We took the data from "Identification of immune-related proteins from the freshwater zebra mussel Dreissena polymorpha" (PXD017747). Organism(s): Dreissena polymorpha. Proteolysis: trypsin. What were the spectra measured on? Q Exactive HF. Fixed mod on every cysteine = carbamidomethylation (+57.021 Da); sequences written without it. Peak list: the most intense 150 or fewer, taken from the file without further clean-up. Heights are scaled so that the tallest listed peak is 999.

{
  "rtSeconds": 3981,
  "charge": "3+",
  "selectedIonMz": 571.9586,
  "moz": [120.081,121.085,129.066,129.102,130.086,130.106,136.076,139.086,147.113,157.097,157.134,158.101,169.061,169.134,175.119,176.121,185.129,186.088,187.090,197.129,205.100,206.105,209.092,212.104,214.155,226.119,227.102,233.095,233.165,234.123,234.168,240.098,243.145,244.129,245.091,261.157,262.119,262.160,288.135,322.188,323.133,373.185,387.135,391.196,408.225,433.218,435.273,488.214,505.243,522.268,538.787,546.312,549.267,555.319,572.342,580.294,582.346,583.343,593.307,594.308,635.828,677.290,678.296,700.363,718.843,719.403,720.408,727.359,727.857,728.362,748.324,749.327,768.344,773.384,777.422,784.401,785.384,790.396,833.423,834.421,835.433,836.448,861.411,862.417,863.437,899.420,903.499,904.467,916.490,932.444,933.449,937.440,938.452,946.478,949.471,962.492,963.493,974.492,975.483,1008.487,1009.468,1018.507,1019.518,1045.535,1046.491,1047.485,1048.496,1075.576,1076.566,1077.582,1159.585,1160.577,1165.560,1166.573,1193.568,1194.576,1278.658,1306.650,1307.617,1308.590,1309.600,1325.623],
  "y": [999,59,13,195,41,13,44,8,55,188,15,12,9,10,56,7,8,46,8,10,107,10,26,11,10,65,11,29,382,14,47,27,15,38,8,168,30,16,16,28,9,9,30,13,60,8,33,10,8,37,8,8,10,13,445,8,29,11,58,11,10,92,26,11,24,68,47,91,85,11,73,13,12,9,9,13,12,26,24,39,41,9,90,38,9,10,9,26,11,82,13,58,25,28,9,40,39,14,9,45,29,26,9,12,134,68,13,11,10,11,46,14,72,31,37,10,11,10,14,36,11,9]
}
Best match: FLFEREDALANFNK
Certainty: near certain
Modifications: none
Molecular formula: C79H116N20O23
Theoretical neutral mass: 1712.8522 Da
Cleavages seen: 9 of 13
Residues whose order the peaks leave open: F1-L2, E4-D7
Labelled peaks:
147.11 y1
522.27 y4
593.31 y5
777.42 y7
261.16 b2
408.23 b3
937.44 b7
1008.49 b8
1306.65 b11
727.36 b12^2
129.10 y1-H2O
130.09 y1-NH3
244.13 y2-NH3
391.20 y3-NH3
505.24 y4-NH3
1159.59 y10-H2O
580.29 y10-H2O^2
243.15 b2-H2O
718.84 b12-NH3^2
233.17 a2
157.13 internal AL-CO
185.13 internal AL
186.09 internal AN
234.12 internal NF-CO
262.12 internal NF
433.22 internal FER
120.08 imm. F
121.09 imm. F iso1
130.11 y1-H2O iso1
187.09 internal AN iso1
234.17 a2 iso1
262.16 b2 iso1
594.31 y5 iso1
727.86 b12^2 iso1
728.36 b12^2 iso2
938.45 b7 iso1
Further peaks fit a co-eluting peptide: TMEQM(ox)IQDHFLFR, charge 3, m/z 571.27; its peaks: y1 175.12, b2 233.10, y2 322.19, y3 435.27, y5 719.40, y6 834.42, y8 1075.58